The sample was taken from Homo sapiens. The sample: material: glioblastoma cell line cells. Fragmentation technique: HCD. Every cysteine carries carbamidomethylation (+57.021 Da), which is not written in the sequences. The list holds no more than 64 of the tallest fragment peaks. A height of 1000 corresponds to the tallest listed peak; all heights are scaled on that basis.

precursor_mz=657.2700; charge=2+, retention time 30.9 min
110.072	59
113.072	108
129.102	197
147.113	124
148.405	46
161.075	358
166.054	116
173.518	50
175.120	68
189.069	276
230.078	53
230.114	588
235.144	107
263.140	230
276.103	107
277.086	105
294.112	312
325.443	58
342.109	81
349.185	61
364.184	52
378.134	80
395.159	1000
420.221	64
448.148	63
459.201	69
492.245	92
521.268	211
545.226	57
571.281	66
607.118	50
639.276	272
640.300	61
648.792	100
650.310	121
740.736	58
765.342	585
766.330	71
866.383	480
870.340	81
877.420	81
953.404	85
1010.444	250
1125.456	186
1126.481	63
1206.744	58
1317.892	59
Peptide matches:
* GMDGSTN(deam)ETASSR - 0.99
Modified residues: deamidation on N7 | Monoisotopic mass: 1312.5201 Da | Matched intensity: 39% | Species: Homo sapiens | Neutral mass: 1312.525 Da | Residues the ladder does not order: G1-M2
Annotation:
110.072	59 [?]
113.072	108 [?]
129.102	197 [?]
147.113	124 [?]
148.405	46 [?]
161.075	358 [a2]
166.054	116 [?]
173.518	50 [?]
175.120	68 [y1]
189.069	276 [b2]
230.078	53 [?]
230.114	588 [?]
235.144	107 [?]
263.140	230 [?]
276.103	107 [a3]
277.086	105 [?]
294.112	312 [?]
325.443	58 [?]
342.109	81 [?]
349.185	61 [y3]
364.184	52 [?]
378.134	80 [?]
395.159	1000 [?]
420.221	64 [y4]
448.148	63 [b5]
459.201	69 [?]
492.245	92 [?]
521.268	211 [y5]
545.226	57 [?]
571.281	66 [?]
607.118	50 [?]
639.276	272 [?]
640.300	61 [?]
648.792	100 [?]
650.310	121 [y6]
740.736	58 [?]
765.342	585 [y7]
766.330	71 [?]
866.383	480 [y8]
870.340	81 [?]
877.420	81 [?]
953.404	85 [y9]
1010.444	250 [y10]
1125.456	186 [y11]
1126.481	63 [?]
1206.744	58 [?]
1317.892	59 [?]